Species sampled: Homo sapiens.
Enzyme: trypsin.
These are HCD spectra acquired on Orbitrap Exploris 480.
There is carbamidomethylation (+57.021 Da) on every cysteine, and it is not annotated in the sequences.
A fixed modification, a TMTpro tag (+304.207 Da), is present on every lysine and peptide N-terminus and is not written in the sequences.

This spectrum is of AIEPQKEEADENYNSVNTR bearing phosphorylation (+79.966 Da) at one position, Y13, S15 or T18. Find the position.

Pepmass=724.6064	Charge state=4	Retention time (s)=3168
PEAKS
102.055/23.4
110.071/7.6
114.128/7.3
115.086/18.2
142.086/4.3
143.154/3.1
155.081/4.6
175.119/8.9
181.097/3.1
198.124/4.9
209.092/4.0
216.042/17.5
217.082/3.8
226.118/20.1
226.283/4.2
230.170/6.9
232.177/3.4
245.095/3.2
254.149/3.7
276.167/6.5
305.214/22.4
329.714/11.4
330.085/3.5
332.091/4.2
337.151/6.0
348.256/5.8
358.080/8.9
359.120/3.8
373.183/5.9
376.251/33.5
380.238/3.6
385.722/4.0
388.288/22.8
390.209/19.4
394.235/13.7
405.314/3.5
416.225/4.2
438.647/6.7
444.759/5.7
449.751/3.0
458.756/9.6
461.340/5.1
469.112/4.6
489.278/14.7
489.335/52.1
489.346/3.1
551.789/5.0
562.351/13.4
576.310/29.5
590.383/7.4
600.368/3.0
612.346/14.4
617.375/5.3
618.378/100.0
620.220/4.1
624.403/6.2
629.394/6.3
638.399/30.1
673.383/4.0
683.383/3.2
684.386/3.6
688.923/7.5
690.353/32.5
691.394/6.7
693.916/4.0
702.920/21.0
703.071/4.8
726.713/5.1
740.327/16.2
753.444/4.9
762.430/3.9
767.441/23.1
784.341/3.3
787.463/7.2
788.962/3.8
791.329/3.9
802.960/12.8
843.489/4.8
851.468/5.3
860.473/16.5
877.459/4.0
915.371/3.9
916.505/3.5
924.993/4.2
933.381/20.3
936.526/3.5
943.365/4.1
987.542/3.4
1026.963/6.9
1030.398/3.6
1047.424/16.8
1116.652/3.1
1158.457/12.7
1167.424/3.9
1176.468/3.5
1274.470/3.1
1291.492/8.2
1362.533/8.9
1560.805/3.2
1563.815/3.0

Localization to Y13 is in line with y5 at 576.310 and y6 at 690.353; localization to S15 is not. A modification at Y13 accounts for y3 at 390.209, y5 at 576.310 and y6 at 690.353, whereas one at T18 does not. The site turns out to be Y13: AIEPQKEEADENY(+79.97)NSVNTR.

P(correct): 99%
Matched peaks:
175.12: y1
276.17: y2
390.21: y3
489.28: y4
576.31: y5
690.35: y6
933.38: y7
1047.42: y8
1176.47: y9
1291.49: y10
1362.53: y11
1026.96: y14²⁺
376.25: b1
489.34: b2
618.38: b3
843.49: b5
638.40: b6²⁺
702.92: b7²⁺
767.44: b8²⁺
802.96: b9²⁺
860.47: b10²⁺
924.99: b11²⁺
373.18: y3-NH3
915.37: y7-H2O
1030.40: y8-NH3
1158.46: y9-H2O
1274.47: y10-NH3
600.37: b3-H2O
629.39: b6-H2O²⁺
693.92: b7-H2O²⁺
851.47: b10-H2O²⁺
348.26: a1
461.34: a2
590.38: a3
198.12: internal PQ-CO
226.12: internal PQ
330.09: internal NY(+79.97)-CO
358.08: internal NY(+79.97)
359.12: internal DEN
562.35: internal KE
673.38: internal KEE-H2O
691.39: internal KEE
762.43: internal KEEA
787.46: internal EPQK
916.51: internal PQKEE
987.54: internal PQKEEA
102.06: E immonium
216.04: Y(ph) immonium
305.21: intact tag